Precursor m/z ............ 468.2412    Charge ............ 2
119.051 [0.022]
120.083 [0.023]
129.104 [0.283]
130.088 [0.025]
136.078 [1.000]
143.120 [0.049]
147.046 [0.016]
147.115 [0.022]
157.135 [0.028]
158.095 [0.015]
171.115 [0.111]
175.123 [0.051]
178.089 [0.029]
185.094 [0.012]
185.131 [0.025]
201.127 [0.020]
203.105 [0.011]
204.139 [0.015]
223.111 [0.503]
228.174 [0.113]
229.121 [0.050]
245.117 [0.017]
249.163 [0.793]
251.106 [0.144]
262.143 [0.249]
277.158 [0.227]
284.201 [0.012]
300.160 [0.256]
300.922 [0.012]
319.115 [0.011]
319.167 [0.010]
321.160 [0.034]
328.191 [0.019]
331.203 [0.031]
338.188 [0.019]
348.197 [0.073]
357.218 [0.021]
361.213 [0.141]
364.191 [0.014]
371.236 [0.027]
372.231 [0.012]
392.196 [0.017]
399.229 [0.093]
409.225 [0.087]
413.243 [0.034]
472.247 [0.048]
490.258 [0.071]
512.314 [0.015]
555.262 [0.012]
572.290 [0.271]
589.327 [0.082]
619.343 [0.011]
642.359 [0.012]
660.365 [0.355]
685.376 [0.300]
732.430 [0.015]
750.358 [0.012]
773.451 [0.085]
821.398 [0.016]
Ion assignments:
imm Y 136.078
a2 223.111
y5 685.376
y4 572.290
b2 251.106
y3 409.225
internal-LYA 348.197
y1 175.123
y2-NH3 321.160
y2 338.188
y3-NH3 392.196
y1-NH3 158.095
b3 364.191
y4-NH3 555.262
Matches:
1. SYLYAYR - 95%
Elemental formula: C45H62N10O12 | Precursor mass error: +13.9 ppm | Cleavages seen: 5 of 6 | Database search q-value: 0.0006 | Source protein: Large ribosomal subunit protein bL20 (rplT, A0AB35FYJ0) | Location: 41-47 | Taxon: Leuconostoc gelidum | Precursor neutral mass: 934.468 Da | Residues the ladder does not order: S1-Y2

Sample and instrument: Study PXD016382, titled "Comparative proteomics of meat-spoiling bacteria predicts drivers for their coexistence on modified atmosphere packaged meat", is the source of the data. Sample details: material: bacterial cells; medium: meat simulation medium; time: exponential growth phase. The protein sample was treated with trypsin for digestion. Which instrument and fragmentation? Q Exactive HF-X and HCD.